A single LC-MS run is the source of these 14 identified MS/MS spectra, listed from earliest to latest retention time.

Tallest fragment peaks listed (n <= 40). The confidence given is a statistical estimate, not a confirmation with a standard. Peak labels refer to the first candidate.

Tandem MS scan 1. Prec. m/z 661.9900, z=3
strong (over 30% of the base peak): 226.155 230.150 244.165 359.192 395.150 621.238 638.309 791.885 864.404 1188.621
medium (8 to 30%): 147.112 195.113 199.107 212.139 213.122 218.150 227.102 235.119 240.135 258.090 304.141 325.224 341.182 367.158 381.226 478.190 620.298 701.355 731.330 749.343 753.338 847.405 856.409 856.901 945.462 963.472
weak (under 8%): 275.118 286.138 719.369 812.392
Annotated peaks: 147.112 = y1 | 244.165 = y2 | 381.226 = y3 | 638.309 = y5 | 864.404 = y7 | 963.472 = y8 | 1188.621 = y10 | 791.885 = y13++ | 856.409 = y14++ | 226.155 = y2-H2O | 749.343 = y6-H2O | 945.462 = y8-H2O | 847.405 = y14-H2O++ | 199.107 = EP-CO internal | 227.102 = EP internal | 235.119 = HP internal | 258.090 = PC(cam) internal | 325.224 = PKV internal | 395.150 = PC(cam)H internal | 620.298 = PC(cam)HPK internal | 719.369 = PC(cam)HPKV internal
Possible sequences:
1) (carb)-TKEPC(cam)HPKVPEPC(cam)HPK (near certain, 99%)
Formula: C85H134N26O25S2; Precursor error: +1.4 ppm; Precursor neutral mass: 1982.948 Da

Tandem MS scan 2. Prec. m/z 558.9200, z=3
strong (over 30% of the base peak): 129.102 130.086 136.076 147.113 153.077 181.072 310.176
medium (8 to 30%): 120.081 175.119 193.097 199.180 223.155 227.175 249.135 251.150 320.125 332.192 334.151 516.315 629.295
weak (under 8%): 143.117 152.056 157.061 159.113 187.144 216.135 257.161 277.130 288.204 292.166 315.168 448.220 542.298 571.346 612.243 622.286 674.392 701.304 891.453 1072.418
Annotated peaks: 147.113 = y1 | 310.176 = y2 | 629.295 = y5 | 181.072 = b1 | 129.102 = y1-H2O | 130.086 = y1-NH3 | 292.166 = y2-H2O | 153.077 = a1 | 216.135 = SK internal | 320.125 = GFD internal | 448.220 = KGFD internal | 120.081 = immonium F | 136.076 = immonium Y
Possible sequences:
1) (carb)-HIGYDDSSKGFDYK (very likely, 90%)
Formula: C74H103N19O26; Precursor error: +3.6 ppm; Protein: S-adenosylmethionine synthase isoform type-2 (MAT2A, P31153); Position in protein: 89-102; Precursor neutral mass: 1673.738 Da

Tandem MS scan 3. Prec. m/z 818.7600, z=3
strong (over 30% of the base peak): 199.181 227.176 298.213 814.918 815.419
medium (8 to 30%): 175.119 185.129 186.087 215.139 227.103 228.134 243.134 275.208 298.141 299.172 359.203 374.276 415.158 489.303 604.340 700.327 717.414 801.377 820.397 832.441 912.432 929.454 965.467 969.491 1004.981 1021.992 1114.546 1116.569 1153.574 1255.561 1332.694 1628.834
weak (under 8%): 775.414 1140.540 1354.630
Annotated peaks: 275.208 = y2 | 374.276 = y3 | 489.303 = y4 | 717.414 = y6 | 832.441 = y7 | 969.491 = y8 | 1116.569 = y9 | 1628.834 = y14 | 814.918 = y14++ | 929.454 = y16++ | 1021.992 = y18++ | 227.176 = b2 | 298.213 = b3 | 815.419 = y7-NH3 | 199.181 = a2 | 185.129 = IA internal | 186.087 = NA internal | 227.103 = PE internal | 228.134 = IN internal | 298.141 = PEA internal | 299.172 = AIN internal | 415.158 = NAND internal
Possible sequences:
1) LIAINANDPEASKFHDIDDVKK isolated at M+1 (very likely, 85%)
Formula: C108H173N29O36; Protein: Inorganic pyrophosphatase 2, mitochondrial (PPA2, Q9H2U2); Position in protein: 204-225; Precursor neutral mass: 2453.258 Da (M+1 peak)

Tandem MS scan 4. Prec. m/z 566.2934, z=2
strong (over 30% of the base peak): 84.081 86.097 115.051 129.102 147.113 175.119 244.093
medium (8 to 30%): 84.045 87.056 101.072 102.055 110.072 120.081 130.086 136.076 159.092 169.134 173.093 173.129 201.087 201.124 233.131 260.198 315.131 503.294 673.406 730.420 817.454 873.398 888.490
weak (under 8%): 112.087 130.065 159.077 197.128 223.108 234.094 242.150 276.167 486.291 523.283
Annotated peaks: 175.119 = y1 | 276.167 = y2 | 503.294 = y5 | 673.406 = y7 | 730.420 = y8 | 817.454 = y9 | 888.490 = y10 | 115.051 = b1 | 244.093 = b2 | 315.131 = b3 | 87.056 = a1 | 159.077 = AS internal | 173.093 = EA-CO internal | 201.087 = EA internal | 84.045 = immonium E-H2O | 86.097 = immonium L/I | 102.055 = immonium E | 112.087 = immonium R-NH3
Possible sequences:
1) (carb)-AEASGGLGGLTR (near certain, 99%)
Formula: C45H78N16O18; Precursor error: +3.7 ppm; Protein: Threonine--tRNA ligase, mitochondrial (TARS2, Q9BW92); Position in protein: 439-450; Precursor neutral mass: 1130.572 Da

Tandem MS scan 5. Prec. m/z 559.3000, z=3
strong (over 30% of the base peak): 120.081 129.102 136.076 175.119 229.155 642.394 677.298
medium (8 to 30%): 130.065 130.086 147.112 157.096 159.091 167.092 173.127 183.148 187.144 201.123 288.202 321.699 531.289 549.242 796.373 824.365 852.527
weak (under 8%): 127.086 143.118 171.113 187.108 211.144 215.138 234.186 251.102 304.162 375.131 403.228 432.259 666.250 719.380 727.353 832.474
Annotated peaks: 175.119 = y1 | 304.162 = y2 | 432.259 = y3 | 642.394 = y5 | 321.699 = y5++ | 852.527 = y7 | 549.242 = b4 | 677.298 = b5 | 824.365 = b6 | 796.373 = a6 | 183.148 = PL-CO internal | 211.144 = PL internal | 120.081 = immonium F
Possible sequences:
1) (carb)-RFSDQFPLPLKER (near certain, 99%)
Formula: C76H118N22O21; Precursor error: -3.6 ppm; Protein: Transportin-1 (TNPO1, Q92973); Position in protein: 879-891; Precursor neutral mass: 1674.878 Da

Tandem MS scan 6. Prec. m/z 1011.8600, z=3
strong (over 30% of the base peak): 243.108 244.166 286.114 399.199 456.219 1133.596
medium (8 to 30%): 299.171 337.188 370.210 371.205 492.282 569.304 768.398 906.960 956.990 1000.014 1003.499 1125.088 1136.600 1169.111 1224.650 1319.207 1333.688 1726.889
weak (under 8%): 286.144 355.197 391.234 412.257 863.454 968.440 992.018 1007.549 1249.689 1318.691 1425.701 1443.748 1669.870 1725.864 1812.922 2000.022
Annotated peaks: 244.166 = y2 | 391.234 = y3 | 492.282 = y4 | 1007.549 = y10 | 1136.600 = y11 | 1249.689 = y12 | 1443.748 = y14 | 863.454 = y17++ | 1812.922 = y18 | 906.960 = y18++ | 1000.014 = y20++ | 1133.596 = y23++ | 1169.111 = y24++ | 286.114 = b3 | 399.199 = b4 | 456.219 = b5 | 569.304 = b6 | 768.398 = b8 | 1125.088 = y23-NH3++ | 371.205 = a4 | 299.171 = GQI internal | 355.197 = PGLS internal | 370.210 = GLQA internal | 412.257 = QIGL internal
Possible sequences:
1) (carb)-GGQIGLQAPGLSVSGPQGHLESGSGKVTFPK (near certain, 99%)
Formula: C132H213N39O43; Precursor error: -3.2 ppm; Protein: Neuroblast differentiation-associated protein AHNAK (AHNAK, Q09666); Position in protein: 5630-5660; Precursor neutral mass: 3032.558 Da

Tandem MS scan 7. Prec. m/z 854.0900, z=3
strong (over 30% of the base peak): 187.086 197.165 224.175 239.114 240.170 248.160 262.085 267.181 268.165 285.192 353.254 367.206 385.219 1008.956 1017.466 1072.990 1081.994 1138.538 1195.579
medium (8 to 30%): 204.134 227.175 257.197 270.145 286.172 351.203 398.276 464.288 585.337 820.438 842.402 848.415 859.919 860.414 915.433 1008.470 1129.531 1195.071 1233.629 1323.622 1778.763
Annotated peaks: 248.160 = y2 | 385.219 = y3 | 585.337 = y5 | 859.919 = y15++ | 1017.466 = y18++ | 1081.994 = y19++ | 1138.538 = y20++ | 1195.071 = y21++ | 285.192 = b2 | 398.276 = b3 | 367.206 = y3-H2O | 915.433 = y16-H2O++ | 1008.470 = y18-H2O++ | 1008.956 = y18-NH3++ | 1072.990 = y19-H2O++ | 267.181 = b2-H2O | 268.165 = b2-NH3 | 257.197 = a2 | 848.415 = parent-NH3+++ | 227.175 = LL internal | 239.114 = HT internal | 860.414 = y15++ iso1 | 1195.579 = y21++ iso1
Possible sequences:
1) (carb)-KLLEGEESRLESGMQNMSIHTK (very likely, 90%)
Formula: C105H178N32O38S2; Precursor error: +2.4 ppm; Protein: Keratin, type II cytoskeletal 8 (KRT8, P05787); Position in protein: 393-414; Precursor neutral mass: 2559.248 Da

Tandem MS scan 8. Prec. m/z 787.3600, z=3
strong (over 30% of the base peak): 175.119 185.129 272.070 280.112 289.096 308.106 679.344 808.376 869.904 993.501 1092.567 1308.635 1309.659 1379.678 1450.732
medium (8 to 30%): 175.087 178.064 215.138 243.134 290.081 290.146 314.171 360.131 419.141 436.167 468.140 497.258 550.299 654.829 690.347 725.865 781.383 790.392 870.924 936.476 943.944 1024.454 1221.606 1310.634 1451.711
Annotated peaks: 175.119 = y1 | 290.146 = y2 | 550.299 = y4 | 679.344 = y5 | 808.376 = y6 | 936.476 = y7 | 993.501 = y8 | 497.258 = y8++ | 1092.567 = y9 | 1221.606 = y10 | 1308.635 = y11 | 654.829 = y11++ | 1379.678 = y12 | 690.347 = y12++ | 1450.732 = y13 | 725.865 = y13++ | 869.904 = y15++ | 185.129 = b2 | 314.171 = b3 | 781.383 = y14-NH3++ | 215.138 = LE-CO internal | 243.134 = LE internal | 272.070 = EC(cam)-H2O internal | 280.112 = C(cam)F-CO internal | 289.096 = C(cam)Q internal | 290.081 = EC(cam) internal | 308.106 = C(cam)F internal | 360.131 = C(cam)QA internal | 436.167 = FC(cam)Q internal | 468.140 = C(cam)FC(cam) internal
Possible sequences:
1) ALEC(cam)FC(cam)QAASEVGKEEFLDR isolated at M+1 (very likely, 85%)
Formula: C100H155N27O35S2; Protein: Nuclear pore complex protein Nup160 (NUP160, Q12769); Position in protein: 926-945; Precursor neutral mass: 2359.058 Da (M+1 peak)

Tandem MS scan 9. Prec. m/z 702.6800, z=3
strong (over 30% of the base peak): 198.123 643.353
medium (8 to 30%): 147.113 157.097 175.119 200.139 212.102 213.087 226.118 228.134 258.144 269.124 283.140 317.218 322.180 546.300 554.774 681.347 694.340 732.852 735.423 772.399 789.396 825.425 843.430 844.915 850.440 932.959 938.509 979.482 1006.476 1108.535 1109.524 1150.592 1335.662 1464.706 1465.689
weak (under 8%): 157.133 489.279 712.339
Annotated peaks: 147.113 = y1 | 317.218 = y3 | 735.423 = y6 | 850.440 = y7 | 979.482 = y8 | 1108.535 = y9 | 554.774 = y9++ | 1335.662 = y11 | 1464.706 = y12 | 732.852 = y12++ | 789.396 = y13++ | 844.915 = y14-NH3++ | 226.118 = b2-NH3 | 283.140 = b3-NH3
Possible sequences:
1) (carb)-KAGTQIENIEEDFRDGLK (very likely, 90%)
Formula: C89H144N26O33; Precursor error: -9.8 ppm; Protein: Alpha-actinin-1 (ACTN1, P12814); Position in protein: 47-64; Precursor neutral mass: 2105.018 Da

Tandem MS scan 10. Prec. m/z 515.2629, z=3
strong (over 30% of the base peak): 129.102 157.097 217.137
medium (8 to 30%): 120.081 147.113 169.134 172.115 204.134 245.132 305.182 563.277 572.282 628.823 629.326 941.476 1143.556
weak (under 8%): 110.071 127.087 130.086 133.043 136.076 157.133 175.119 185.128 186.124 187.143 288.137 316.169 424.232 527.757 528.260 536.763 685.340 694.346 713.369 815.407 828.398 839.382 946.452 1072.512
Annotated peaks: 147.113 = y1 | 204.134 = y2 | 305.182 = y3 | 713.369 = y6 | 828.398 = y7 | 941.476 = y8 | 1072.512 = y9 | 536.763 = y9++ | 1143.556 = y10 | 572.282 = y10++ | 628.823 = y11++ | 694.346 = y12++ | 157.097 = b1 | 288.137 = b2 | 130.086 = y1-NH3 | 186.124 = y2-H2O | 424.232 = y4-H2O | 527.757 = y9-H2O++ | 563.277 = y10-H2O++ | 685.340 = y12-H2O++ | 129.102 = a1 | 157.133 = IA-CO internal | 185.128 = IA internal | 217.137 = MI-CO internal | 245.132 = MI internal | 316.169 = MIA internal | 110.071 = immonium H | 528.260 = y9-H2O++ iso1 | 629.326 = y11++ iso1
Possible sequences:
1) (carb)-IMIAMLDRDHTGK (near certain, 99%)
Formula: C64H110N20O20S2; Precursor error: +1.4 ppm; Protein: Grancalcin (GCA, P28676); Position in protein: 96-108; Precursor neutral mass: 1542.767 Da

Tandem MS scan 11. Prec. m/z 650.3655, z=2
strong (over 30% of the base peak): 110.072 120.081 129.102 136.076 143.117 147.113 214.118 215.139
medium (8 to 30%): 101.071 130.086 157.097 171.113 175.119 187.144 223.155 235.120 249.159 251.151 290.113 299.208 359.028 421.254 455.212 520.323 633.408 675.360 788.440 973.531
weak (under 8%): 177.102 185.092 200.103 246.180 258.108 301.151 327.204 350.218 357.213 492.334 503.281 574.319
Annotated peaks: 147.113 = y1 | 246.180 = y2 | 503.281 = y4 | 574.319 = y5 | 675.360 = y6 | 973.531 = y9 | 157.097 = b1 | 214.118 = b2 | 327.204 = b3 | 130.086 = y1-NH3 | 357.213 = y3-H2O | 129.102 = a1 | 299.208 = a3 | 301.151 = TAQ internal | 101.071 = immonium Q
Possible sequences:
1) (carb)-LGIGQLTAQEVK (near certain, 99%)
Formula: C56H98N16O19; Precursor error: -2.3 ppm; Protein: LETM1 domain-containing protein 1 (LETMD1, Q6P1Q0); Position in protein: 293-304; Precursor neutral mass: 1298.716 Da

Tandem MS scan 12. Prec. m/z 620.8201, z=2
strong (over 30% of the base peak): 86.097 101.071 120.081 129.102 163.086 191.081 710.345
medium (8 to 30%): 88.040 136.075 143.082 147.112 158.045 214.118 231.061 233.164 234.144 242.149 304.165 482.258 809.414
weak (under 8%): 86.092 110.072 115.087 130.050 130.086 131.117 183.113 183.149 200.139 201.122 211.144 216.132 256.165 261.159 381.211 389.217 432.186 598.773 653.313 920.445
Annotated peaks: 147.112 = y1 | 234.144 = y2 | 381.211 = y3 | 482.258 = y4 | 710.345 = y7 | 809.414 = y8 | 191.081 = b1 | 304.165 = b2 | 129.102 = y1-H2O | 130.086 = y1-NH3 | 216.132 = y2-H2O | 920.445 = y9-NH3 | 163.086 = a1 | 214.118 = VGG internal | 242.149 = LQ internal | 86.097 = immonium L/I | 101.071 = immonium Q | 120.081 = immonium F
Possible sequences:
1) (carb)-FLQVGGNTFSK (near certain, 99%)
Formula: C56H85N15O17; Precursor error: +0.7 ppm; Protein: Tyrosine-protein kinase HCK (HCK, P08631); Position in protein: 29-39; Precursor neutral mass: 1239.626 Da

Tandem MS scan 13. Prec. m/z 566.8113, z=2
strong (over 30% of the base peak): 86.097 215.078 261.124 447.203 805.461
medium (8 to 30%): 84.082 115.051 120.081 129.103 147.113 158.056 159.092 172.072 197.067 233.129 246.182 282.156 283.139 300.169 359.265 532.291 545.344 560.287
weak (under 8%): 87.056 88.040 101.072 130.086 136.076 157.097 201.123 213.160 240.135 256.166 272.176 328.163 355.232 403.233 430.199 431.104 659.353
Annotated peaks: 147.113 = y1 | 246.182 = y2 | 359.265 = y3 | 545.344 = y4 | 805.461 = y6 | 403.233 = y6++ | 158.056 = b1 | 215.078 = b2 | 328.163 = b3 | 129.103 = y1-H2O | 130.086 = y1-NH3 | 197.067 = b2-H2O | 300.169 = a3 | 213.160 = IV internal | 233.129 = PY-CO internal | 261.124 = PY internal | 447.203 = PYW internal | 560.287 = IPYW internal | 659.353 = PYWIV internal | 84.082 = immonium K-NH3 | 86.097 = immonium L/I | 87.056 = immonium N | 136.076 = immonium Y | 159.092 = immonium W
Possible sequences:
1) (carb)-NGIPYWIVK (near certain, 99%)
Formula: C55H81N13O13; Precursor error: +0.3 ppm; Protein: Pro-cathepsin H (CTSH, P09668); Position in protein: 292-300; Precursor neutral mass: 1131.608 Da

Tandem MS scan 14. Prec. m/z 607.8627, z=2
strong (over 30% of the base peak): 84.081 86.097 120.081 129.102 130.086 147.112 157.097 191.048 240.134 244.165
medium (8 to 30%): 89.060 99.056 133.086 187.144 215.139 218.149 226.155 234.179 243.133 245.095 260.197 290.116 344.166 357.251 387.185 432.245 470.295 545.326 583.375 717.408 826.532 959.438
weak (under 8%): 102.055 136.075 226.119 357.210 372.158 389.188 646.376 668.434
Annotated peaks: 147.112 = y1 | 244.165 = y2 | 357.251 = y3 | 826.532 = y7 | 191.048 = b1 | 290.116 = b2 | 389.188 = b3 | 129.102 = y1-H2O | 130.086 = y1-NH3 | 226.155 = y2-H2O | 226.119 = b2-CH4SO | 357.210 = LDK internal | 470.295 = LDKL internal | 84.081 = immonium K-NH3 | 86.097 = immonium L/I
Possible sequences:
1) (carb)-M(ox)VVLDKLLPK (near certain, 99%)
Formula: C55H99N13O15S; Precursor error: +0.3 ppm; Protein: SWI/SNF-related matrix-associated actin-dependent regulator of chromatin subfamily A member 5 (SMARCA5, O60264); Position in protein: 485-494; Precursor neutral mass: 1213.711 Da

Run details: Source species: Homo sapiens. The sample: material: lung tissue; clinical group: lung squamous cell carcinoma tumor; method: label-free LC-MS/MS, Q Exactive, basic reversed-phase fractionation; fraction: bRPLC fraction 06. Protease for the digest: trypsin. Fragmentation used: HCD.